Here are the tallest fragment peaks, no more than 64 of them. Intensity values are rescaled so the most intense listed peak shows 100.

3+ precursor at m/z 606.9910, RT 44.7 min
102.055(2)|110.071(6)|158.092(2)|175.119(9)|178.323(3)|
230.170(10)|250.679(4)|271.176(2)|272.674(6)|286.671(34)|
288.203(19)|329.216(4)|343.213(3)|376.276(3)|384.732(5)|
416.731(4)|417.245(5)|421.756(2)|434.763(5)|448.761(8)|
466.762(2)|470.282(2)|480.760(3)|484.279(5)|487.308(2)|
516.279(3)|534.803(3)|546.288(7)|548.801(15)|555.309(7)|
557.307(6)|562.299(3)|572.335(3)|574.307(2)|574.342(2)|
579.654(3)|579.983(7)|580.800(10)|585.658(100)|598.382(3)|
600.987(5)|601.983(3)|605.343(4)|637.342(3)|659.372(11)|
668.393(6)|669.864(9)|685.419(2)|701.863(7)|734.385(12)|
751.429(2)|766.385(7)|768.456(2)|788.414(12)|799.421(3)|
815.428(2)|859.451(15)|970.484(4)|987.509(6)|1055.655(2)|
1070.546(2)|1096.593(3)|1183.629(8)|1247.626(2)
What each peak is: {"175.119": "y1", "288.203": "y2", "417.245": "y3", "546.288": "y4", "659.372": "y5", "788.414": "y6", "859.451": "y7", "987.509": "y8", "1247.626": "y10", "572.335": "b3", "286.671": "b3 2+", "685.419": "b4", "343.213": "b4 2+", "416.731": "b5 2+", "480.760": "b6 2+", "516.279": "b7 2+", "580.800": "b8 2+", "637.342": "b9 2+", "701.863": "b10 2+", "766.385": "b11 2+", "158.092": "y1-NH3", "271.176": "y2-NH3", "970.484": "y8-NH3", "1070.546": "y9-CH4SO", "1183.629": "y10-CH4SO", "555.309": "b3-NH3", "668.393": "b4-NH3", "768.456": "b5-CH4SO", "815.428": "b5-NH3", "1096.593": "b8-CH4SO", "585.658": "parent-CH4SO 3+", "600.987": "parent-H2O 3+", "102.055": "E immonium", "230.170": "intact tag"}
Proposed peptide: (+229.16)-RAN(+0.98)LM(+15.99)QAEIEELR - 0.95
PTMs: a TMT 6/10/11-plex tag on the N-terminus, deamidation on N3 and oxidation on M5
Theoretical neutral mass: 1817.9508 Da
Mass error: +0.2 ppm
Source protein: Myosin-4 (Myh4, Q5SX39)
Residues whose order the peaks leave open: R1-N3

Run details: Species of origin: Mus musculus. The sample: strain: C57BL/6J; material: quadriceps muscle; extract: TiO2 phosphopeptide enrichment (acetyl-lysine flow-through); sex: female; mixed groups: young, aged, aged + Corylin, pooled reference. Proteins were subjected to digestion with trypsin. The instrument in this experiment was Orbitrap Fusion Lumos.